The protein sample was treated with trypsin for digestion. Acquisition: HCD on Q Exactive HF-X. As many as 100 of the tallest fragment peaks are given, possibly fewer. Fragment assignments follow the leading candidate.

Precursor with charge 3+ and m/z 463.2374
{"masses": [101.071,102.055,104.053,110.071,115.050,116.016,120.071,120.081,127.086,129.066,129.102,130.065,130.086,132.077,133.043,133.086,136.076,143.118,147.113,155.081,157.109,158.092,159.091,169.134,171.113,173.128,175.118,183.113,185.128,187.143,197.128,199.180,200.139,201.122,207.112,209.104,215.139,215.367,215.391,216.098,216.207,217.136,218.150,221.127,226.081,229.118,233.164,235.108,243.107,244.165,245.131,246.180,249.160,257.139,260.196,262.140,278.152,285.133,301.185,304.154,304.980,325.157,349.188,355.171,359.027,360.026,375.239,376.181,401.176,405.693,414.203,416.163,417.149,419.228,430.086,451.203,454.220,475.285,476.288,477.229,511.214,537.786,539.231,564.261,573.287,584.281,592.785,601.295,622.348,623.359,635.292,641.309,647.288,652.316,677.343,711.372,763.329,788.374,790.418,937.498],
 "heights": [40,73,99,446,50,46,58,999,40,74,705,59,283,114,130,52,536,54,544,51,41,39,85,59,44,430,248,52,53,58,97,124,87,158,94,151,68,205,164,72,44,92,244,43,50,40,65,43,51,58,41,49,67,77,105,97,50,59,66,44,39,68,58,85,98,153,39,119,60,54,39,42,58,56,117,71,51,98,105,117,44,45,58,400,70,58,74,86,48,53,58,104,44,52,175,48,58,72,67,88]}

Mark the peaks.
147.11 -> y1 +K, 262.14 -> y2 +D, 376.18 -> y3 +N, 477.23 -> y4 +T, 564.26 -> y5 +S, 677.34 -> y6 +L, 790.42 -> y7 +L, 937.50 -> y8 +F, 537.79 -> y9 2+ +H, 243.11 -> b2 +NQ, 451.20 -> b4 +AH, 129.10 -> y1-H2O, 130.09 -> y1-NH3, 226.08 -> b2-NH3, 101.07 -> imm. Q, 110.07 -> imm. H, 120.08 -> imm. F

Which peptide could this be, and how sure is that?
NQAHFLLSTNDK [99%]

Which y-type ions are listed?
y1, y2, y3, y4, y5, y6, y7, y8 and y9.

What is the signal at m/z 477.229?
It is y4 at m/z 477.229: the last 4 residues (TNDK), charge 1+.

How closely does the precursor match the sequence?
The expected m/z is 463.2370, making the error +0.9 ppm.